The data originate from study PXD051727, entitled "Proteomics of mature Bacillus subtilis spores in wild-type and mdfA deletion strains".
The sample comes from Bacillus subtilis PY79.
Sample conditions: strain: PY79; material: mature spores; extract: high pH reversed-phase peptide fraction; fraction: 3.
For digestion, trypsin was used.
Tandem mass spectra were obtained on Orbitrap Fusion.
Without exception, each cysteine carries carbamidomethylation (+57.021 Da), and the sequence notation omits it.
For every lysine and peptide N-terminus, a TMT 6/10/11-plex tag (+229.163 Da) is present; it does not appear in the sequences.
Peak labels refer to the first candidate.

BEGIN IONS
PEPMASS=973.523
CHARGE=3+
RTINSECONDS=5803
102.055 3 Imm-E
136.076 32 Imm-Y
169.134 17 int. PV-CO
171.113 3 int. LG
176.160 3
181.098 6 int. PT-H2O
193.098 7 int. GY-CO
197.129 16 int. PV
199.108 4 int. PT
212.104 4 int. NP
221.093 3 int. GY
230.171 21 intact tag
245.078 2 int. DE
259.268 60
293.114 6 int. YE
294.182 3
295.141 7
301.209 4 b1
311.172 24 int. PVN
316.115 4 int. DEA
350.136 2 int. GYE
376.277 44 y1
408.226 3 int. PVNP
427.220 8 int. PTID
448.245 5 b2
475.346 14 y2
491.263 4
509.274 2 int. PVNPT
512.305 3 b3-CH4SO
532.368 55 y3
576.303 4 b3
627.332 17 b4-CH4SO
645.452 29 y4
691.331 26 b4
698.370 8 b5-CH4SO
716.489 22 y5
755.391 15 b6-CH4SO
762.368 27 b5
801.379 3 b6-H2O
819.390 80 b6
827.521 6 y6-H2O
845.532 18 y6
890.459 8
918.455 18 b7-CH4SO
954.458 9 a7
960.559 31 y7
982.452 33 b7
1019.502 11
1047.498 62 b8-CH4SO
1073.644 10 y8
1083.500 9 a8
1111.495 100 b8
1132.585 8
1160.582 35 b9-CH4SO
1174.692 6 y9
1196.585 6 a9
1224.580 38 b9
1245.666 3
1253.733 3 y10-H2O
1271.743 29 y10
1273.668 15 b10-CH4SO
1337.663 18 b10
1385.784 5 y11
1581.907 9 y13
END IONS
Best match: AM(+15.99)QDAGYEIIPVNPTIDEALGVK
Match probability: 0.99
Modifications: oxidation on M2
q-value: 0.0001
Source protein: Uncharacterized protein YneT (yneT, Q45065)
Stretches of unproven order: P11-V12